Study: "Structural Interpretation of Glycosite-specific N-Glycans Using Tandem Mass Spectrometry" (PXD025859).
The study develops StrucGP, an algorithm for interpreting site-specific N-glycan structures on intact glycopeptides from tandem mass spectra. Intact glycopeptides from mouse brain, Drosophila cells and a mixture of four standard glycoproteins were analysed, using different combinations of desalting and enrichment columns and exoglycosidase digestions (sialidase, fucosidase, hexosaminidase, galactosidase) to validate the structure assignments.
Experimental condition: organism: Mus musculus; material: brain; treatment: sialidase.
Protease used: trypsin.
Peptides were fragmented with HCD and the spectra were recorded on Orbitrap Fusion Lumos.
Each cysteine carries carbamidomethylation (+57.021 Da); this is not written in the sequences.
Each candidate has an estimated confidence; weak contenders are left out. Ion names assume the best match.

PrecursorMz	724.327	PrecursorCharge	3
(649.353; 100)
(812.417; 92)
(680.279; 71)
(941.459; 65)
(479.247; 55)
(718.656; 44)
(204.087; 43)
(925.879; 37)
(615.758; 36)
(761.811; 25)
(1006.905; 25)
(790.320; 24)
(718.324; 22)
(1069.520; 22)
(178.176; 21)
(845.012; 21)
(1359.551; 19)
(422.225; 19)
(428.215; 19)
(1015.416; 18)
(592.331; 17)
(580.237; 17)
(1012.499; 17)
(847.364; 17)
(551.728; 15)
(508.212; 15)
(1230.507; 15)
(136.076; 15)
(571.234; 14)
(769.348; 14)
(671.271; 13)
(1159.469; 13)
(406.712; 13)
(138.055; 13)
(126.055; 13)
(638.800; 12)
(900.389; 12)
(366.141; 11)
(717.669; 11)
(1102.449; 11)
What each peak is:
- 422.23: y4
- 479.25: y5 +G
- 592.33: y6 +I
- 649.35: y7 +G
- 812.42: y8 +Y
- 406.71: y8^2
- 941.46: y9 +E
- 1012.50: y10 +A
- 1069.52: y11 +G
- 769.35: b7
- 900.39: b8 +M
- 1015.42: b9 +D
- 508.21: b9^2
- 1102.45: b10 +S
- 551.73: b10^2
- 1159.47: b11 +G
- 580.24: b11^2
- 1230.51: b12 +A
- 615.76: b12^2
- 1359.55: b13 +E
- 680.28: b13^2
- 761.81: b14^2 +Y
- 790.32: b15^2 +G
- 571.23: b11-H2O^2
- 671.27: b13-H2O^2
- 718.32: p-H2O^3
- 718.66: p-NH3^3
- 136.08: immonium Y
What it could be:
1. VSTHSQEMDSGAEYGIGSSTK - confident, 99%
Chemical formula: C88H139N25O37S
Theoretical neutral mass: 2169.9484 Da
Bonds covered: 11 of 20
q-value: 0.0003
Protein match: Traf2 and NCK-interacting protein kinase (Tnik, P83510)
Organism: Mus musculus
Neutral mass: 2169.959 Da
Order not shown by the fragments: V1-E7, S18-K21